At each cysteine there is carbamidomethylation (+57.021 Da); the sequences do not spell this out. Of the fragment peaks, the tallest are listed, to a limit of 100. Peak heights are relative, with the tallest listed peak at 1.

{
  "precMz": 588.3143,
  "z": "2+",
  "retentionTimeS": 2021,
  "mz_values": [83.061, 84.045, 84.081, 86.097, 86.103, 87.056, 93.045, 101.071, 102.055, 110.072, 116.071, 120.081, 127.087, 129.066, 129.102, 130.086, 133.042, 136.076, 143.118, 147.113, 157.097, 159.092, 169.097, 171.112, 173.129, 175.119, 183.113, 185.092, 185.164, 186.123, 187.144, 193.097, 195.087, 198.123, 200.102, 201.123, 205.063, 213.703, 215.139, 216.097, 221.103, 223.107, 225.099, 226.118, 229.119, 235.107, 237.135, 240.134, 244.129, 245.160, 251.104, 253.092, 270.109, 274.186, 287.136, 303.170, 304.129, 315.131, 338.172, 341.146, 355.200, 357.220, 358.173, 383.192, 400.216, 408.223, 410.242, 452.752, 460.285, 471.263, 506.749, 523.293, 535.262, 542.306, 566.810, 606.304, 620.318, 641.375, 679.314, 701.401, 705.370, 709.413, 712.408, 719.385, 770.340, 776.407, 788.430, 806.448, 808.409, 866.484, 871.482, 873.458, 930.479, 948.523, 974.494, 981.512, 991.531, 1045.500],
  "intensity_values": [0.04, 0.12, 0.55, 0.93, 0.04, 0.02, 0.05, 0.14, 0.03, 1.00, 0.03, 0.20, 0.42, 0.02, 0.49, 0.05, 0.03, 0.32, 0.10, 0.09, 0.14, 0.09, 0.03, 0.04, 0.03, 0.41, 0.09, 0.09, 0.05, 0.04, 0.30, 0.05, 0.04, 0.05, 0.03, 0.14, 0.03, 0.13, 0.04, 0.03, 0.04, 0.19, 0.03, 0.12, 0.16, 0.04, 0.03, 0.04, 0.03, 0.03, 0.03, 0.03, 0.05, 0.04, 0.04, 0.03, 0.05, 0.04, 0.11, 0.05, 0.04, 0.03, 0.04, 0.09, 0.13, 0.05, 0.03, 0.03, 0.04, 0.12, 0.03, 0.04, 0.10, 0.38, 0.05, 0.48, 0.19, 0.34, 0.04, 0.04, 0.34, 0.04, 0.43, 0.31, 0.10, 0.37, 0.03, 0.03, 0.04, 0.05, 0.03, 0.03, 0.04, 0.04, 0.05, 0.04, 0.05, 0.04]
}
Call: IDK[Carbamyl]AVANM[Oxidation]VR [good, 90%]
Modified residues: carbamylation on K3 and oxidation on M8
Calculated monoisotopic mass: 1174.6128 Da
Precursor error: +1.0 ppm
Intensity explained: 38%
Bonds covered: 7 of 9
Species: Dreissena polymorpha
Interpreted peaks: 86.097 L/I immonium | 87.056 N immonium | 175.119 y1 | 201.123 a2 | 229.119 b2 | 274.186 y2 | 358.173 internal DK[Carbamyl]A | 383.192 b3-NH3 | 400.216 b3 | 471.263 b4 | 535.262 y4 | 542.306 y5-CH4SO | 606.304 y5 | 641.375 y6-CH4SO | 705.370 y6 | 712.408 y7-CH4SO | 776.407 y7 | 930.479 y8-NH3 | 1045.500 y9-NH3

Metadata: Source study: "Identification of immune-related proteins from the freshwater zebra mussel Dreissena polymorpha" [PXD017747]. The sample was taken from Dreissena polymorpha. Digest: trypsin. The peptides were measured on Q Exactive HF.